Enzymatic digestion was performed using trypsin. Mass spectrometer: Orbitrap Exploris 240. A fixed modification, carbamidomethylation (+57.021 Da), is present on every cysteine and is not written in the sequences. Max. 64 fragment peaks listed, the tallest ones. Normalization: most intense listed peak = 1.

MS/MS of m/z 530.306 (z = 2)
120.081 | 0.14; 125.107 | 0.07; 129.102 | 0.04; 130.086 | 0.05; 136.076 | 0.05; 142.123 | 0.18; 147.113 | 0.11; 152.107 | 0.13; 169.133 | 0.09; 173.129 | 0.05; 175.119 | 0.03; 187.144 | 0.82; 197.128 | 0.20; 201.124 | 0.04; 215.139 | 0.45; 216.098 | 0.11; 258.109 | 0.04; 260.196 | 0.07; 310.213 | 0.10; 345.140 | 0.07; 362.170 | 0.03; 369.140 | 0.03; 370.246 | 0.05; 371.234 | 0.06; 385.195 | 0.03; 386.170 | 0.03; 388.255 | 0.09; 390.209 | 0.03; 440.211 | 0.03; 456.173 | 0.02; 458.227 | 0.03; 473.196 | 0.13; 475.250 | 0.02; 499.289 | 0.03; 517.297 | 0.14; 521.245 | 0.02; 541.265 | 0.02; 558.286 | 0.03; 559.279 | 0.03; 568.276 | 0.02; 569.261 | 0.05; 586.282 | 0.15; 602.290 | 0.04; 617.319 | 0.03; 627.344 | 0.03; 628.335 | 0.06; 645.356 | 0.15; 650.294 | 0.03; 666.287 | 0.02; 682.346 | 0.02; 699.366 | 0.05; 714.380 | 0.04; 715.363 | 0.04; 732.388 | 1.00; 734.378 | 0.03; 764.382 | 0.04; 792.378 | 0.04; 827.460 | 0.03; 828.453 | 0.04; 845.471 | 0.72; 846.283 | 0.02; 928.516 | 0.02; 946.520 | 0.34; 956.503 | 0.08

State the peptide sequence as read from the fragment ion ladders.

A neutral mass of 1058.597 Da follows from the precursor at m/z 530.306 with charge 2+.

Series: y; read from: C-terminus; start: water plus a proton (19.018):
y1 147.113: +128.095 = K
y2 260.196: +113.083 = L/I
y3 388.255: +128.059 = Q
y4 517.297: +129.042 = E
y5 645.356: +128.059 = Q
y6 732.388: +87.032 = S
y7 845.471: +113.083 = L/I
y8 946.520: +101.049 = T
Delta (MH+ - last y): 113.08 = L/I

The matched sequence, LTISQEQIK, has a theoretical mass of 1058.597 Da. These steps cannot tell L from I.

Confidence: 0.99
Peak identities:
ion	m/z
y6+	732.388
a2+	187.144
y7+	845.471
b2+	215.139
y8+	946.520
b2-H2O+	197.128
y5+	645.356
y4+	517.297
int SQEQ	473.196
y1+	147.113
int SQ	216.098
b3-H2O+	310.213
y3+	388.255
int SQE	345.140
y2+	260.196
y5-NH3+	628.335
int IS-CO	173.129
y3-H2O+	370.246
y1-NH3+	130.086
int IS	201.124
y1-H2O+	129.102
y6-H2O+	714.380
int QE	258.109
y7-NH3+	828.453
y6-NH3+	715.363
y4-H2O+	499.289
y7-H2O+	827.460
y5-H2O+	627.344
int ISQE	458.227
y8-H2O+	928.516
Looks chimeric with: NNRPYFM(+15.99)EMNTR, charge 3, m/z 530.24; its peaks: y1+ 175.119, b3+ 385.195, y3+ 390.209, y5+ 650.294, b6+ 792.378